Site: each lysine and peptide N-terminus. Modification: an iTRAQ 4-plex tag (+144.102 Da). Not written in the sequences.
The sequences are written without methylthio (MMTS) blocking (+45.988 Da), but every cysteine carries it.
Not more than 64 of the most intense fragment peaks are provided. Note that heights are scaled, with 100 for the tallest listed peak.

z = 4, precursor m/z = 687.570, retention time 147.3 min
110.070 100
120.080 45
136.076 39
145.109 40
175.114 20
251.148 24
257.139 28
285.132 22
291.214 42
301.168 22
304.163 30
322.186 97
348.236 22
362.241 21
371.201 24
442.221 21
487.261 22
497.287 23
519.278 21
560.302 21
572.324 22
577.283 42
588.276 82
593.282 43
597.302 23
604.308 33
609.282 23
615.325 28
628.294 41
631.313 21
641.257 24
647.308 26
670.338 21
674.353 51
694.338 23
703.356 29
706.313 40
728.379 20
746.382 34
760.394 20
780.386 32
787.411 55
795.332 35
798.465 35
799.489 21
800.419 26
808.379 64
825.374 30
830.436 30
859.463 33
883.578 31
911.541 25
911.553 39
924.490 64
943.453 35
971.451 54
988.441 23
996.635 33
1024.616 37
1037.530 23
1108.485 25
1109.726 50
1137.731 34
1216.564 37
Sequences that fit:
* WFDTNYHFIVPEFHEGM[Oxidation]DFR (90%)
Modifications: oxidation on M17
Matched intensity: 30%
Bonds covered: 7 of 19
From protein: 5-methyltetrahydropteroyltriglutamate--homocysteine methyltransferase (metE, B5ELU7)
Protein positions: 113-132
Protein's organism: Acidithiobacillus ferrooxidans
Measured neutral mass: 2746.251 Da
Stretches of unproven order: W1-D3, I9-D18, F19-R20
Marked peaks: 110.070 imm H; 120.080 imm F; 136.076 imm Y; 145.109 intact tag; 322.186 y2+; 593.282 b3+; 628.294 b8++; 647.308 y15+++; 694.338 b4+; 780.386 a5+; 808.379 b5+; 943.453 a6+; 971.451 b6+; 1108.485 b7+

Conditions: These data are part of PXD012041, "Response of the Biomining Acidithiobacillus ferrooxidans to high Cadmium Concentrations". The analysed material came from Acidithiobacillus ferrooxidans ATCC 53993. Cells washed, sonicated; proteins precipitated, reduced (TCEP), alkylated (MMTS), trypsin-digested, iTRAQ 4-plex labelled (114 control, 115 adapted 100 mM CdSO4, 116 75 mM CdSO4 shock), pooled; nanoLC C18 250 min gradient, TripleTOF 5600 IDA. Sample conditions: strain: ATCC 53993; material: cells; itraq mix: control (114), adapted to 100 mM CdSO4 (115), 60 min shock in 75 mM CdSO4 (116). Protease used: trypsin. Instrument used: TripleTOF 5600.